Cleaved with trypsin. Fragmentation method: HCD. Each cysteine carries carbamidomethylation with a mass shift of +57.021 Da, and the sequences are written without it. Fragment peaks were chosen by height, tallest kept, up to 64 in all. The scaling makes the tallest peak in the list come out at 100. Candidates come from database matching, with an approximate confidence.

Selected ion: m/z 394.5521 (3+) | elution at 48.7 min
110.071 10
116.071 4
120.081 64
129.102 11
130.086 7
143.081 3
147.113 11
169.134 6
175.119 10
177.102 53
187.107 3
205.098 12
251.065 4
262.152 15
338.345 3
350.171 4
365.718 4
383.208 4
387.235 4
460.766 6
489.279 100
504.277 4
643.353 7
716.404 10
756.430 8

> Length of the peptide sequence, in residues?
10 residues long.

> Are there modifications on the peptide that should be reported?
None.

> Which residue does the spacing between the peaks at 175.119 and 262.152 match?
gap=87.033; residue=serine (S); residue mass=87.032

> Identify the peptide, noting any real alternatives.
GFGFIRLESR
Reliability: 0.99

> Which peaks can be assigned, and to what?
m/z 120.081: imm. F
m/z 175.119: y1+
m/z 177.102: a2+
m/z 205.098: b2+
m/z 262.152: y2+
m/z 387.235: y6++
m/z 460.766: y7++
m/z 489.279: y8++
m/z 504.277: y4+
m/z 643.353: y5-NH3+
m/z 756.430: y6-NH3+

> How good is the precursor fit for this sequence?
-0.7 ppm, based on a calculated m/z of 394.5524.

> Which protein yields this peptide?
Paraspeckle component 1 (PSPC1, Q8WXF1, Homo sapiens), residues 118 to 127; it is shared, with other genes numbering 1.

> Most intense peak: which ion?
What appears at m/z 489.279 is y8++, namely the last 8 residues (GFIRLESR), charge 2+.

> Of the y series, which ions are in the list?
y1, y2, y4, y6, y7 and y8.